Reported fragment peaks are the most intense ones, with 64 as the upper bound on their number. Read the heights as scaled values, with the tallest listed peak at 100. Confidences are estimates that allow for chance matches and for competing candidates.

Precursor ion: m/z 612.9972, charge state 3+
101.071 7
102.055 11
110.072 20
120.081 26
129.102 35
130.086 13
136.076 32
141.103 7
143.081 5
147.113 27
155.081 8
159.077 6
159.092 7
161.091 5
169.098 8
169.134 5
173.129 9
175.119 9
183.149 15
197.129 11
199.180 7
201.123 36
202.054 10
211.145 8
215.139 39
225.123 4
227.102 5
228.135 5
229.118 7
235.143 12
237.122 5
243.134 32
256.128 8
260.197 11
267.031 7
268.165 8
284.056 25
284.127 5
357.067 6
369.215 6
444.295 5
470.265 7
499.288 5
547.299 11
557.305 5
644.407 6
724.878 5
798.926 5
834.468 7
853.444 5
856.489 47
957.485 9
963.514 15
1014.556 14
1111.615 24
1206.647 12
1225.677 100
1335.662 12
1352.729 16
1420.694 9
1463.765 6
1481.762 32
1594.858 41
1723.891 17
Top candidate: LEIELDNVRGTAHELK
Posterior probability: 90%
Competing matches: n/a
Mods: none | Molecular formula: C79H133N23O27 | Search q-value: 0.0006 | Residues whose order the peaks leave open: L5-H13
Annotation: 102.055: Imm-E | 110.072: Imm-H | 129.102: y1-18 | 130.086: y1-17 | 147.113: y1 | 215.139: a2 | 225.123: b2-18 | 243.134: b2 | 260.197: y2 | 724.878: b13^2 | 853.444: y15-18^2 | 1352.729: y12 | 1463.765: y13-18 | 1481.762: y13 | 1594.858: y14 | 1723.891: y15

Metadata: This one is from Danio rerio. Conditions of this sample: material: larval heads. Digestion of the proteins employed trypsin. Instrument | Q Exactive. Peaks come from MaxQuant's processed lists, in which most multiply charged fragments are given as 1+.